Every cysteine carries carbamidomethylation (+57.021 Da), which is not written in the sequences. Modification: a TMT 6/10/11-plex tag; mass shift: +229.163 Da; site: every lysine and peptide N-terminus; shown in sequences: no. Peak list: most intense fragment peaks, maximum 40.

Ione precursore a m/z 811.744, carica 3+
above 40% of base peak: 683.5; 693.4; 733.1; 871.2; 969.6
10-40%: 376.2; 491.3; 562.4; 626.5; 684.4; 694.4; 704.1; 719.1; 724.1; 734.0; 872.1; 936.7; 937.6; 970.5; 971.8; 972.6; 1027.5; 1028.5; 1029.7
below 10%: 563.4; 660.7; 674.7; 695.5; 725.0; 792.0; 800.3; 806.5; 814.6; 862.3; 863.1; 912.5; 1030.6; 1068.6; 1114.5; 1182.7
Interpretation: LEYNYN[Deamidated]SHNVYIMADK
Conf.: good, 90%
Alternatives: LEYN[Deamidated]YNSHNVYIMADK, speculative, 5%
These differ only in where the modification sits.
Calculated mass: 2432.2088 Da | Share of listed intensity explained: 80% | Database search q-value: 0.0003 | From protein: Green fluorescent protein (GFP, P42212) | Order not fixed by the main ion series: L1-Y5
Peak annotations (top candidate):
376.2 → y1
491.3 → y2
562.4 → y3
563.4 → y3 isotope
626.5 → b8++
660.7 → y9++
683.5 → b9++
693.4 → y4
694.4 → y4 isotope
704.1 → y10++
724.1 → b10-H2O++
733.1 → b10++
806.5 → y5
814.6 → b11++
871.2 → b12++
912.5 → b5
936.7 → b13++
969.6 → y6
970.5 → y6 isotope
1027.5 → b6
1028.5 → b6 isotope
1029.7 → b15++
1068.6 → y7
1114.5 → b7
1182.7 → y8

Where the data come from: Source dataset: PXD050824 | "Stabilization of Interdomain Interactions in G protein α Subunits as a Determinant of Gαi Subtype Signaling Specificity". Material from Homo sapiens was analysed. Protease for the digest: trypsin. The spectra come from Orbitrap Fusion, and fragmentation was by CID. MS2 resolution: low (0.5 m/z tolerance).